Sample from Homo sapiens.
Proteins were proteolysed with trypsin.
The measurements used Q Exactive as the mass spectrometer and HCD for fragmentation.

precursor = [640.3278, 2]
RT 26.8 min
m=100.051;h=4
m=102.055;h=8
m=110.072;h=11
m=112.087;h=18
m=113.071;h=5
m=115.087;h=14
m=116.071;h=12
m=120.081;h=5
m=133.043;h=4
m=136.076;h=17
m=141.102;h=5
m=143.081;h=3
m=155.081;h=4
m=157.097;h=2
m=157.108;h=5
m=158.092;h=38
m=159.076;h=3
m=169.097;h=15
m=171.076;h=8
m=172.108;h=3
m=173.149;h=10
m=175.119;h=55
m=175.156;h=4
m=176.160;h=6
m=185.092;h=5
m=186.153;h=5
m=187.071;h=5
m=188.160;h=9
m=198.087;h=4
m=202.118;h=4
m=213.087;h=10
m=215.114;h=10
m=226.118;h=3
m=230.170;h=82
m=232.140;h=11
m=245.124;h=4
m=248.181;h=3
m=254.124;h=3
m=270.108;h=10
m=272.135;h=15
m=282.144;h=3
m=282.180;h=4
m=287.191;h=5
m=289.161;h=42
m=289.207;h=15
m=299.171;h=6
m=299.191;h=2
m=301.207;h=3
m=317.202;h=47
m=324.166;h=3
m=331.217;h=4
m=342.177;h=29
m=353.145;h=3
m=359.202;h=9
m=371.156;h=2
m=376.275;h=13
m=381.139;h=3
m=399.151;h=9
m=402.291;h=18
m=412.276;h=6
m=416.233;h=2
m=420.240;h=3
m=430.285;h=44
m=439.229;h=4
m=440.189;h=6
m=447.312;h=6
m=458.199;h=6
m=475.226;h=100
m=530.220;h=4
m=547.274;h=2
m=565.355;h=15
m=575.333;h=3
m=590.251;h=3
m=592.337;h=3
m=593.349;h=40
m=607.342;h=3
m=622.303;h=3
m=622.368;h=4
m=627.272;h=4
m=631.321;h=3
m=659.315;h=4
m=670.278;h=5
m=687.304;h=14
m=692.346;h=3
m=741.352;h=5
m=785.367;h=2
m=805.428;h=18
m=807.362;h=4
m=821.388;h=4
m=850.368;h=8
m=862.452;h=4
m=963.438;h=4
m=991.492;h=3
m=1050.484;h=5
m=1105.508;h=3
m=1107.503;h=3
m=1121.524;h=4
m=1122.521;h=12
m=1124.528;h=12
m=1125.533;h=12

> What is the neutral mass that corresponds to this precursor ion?
The expression (m/z − 1.00728) × 2 evaluates to 1278.641 Da.

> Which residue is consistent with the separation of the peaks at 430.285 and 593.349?
gap=163.064; residue=tyrosine (Y); residue mass=163.063

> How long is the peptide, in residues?
Number of residues: 10.

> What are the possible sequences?
(tmt)-SLYPDGEGGR (prob. 99%)

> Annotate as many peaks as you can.
102.055 (E immonium); 112.087 (R-NH3 immonium); 136.076 (Y immonium); 157.108 (y1-H2O); 158.092 (y1-NH3); 159.076 (internal-GE-CO); 175.119 (y1); 185.092 (internal-PD-CO); 187.071 (internal-GE); 213.087 (internal-PD); 215.114 (y2-NH3); 230.170 (intact tag); 232.140 (y2); 270.108 (internal-PDG); 272.135 (y3-NH3); 289.161 (y3); 289.207 (a1); 317.202 (b1); 399.151 (internal-PDGE); 402.291 (a2); 412.276 (b2-H2O); 430.285 (b2); 458.199 (y5-NH3); 475.226 (y5); 565.355 (a3); 575.333 (b3-H2O); 590.251 (y6); 593.349 (b3); 631.321 (prec-H2O++); 670.278 (y7-NH3); 687.304 (y7); 805.428 (b5); 850.368 (y8); 862.452 (b6); 991.492 (b7)

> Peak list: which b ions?
b1, b2, b3, b5, b6 and b7.

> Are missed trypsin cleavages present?
None were missed.

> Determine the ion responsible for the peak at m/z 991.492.
The peak at m/z 991.492 comes from b7, that is, the first 7 residues (SLYPDGE), charge 1+.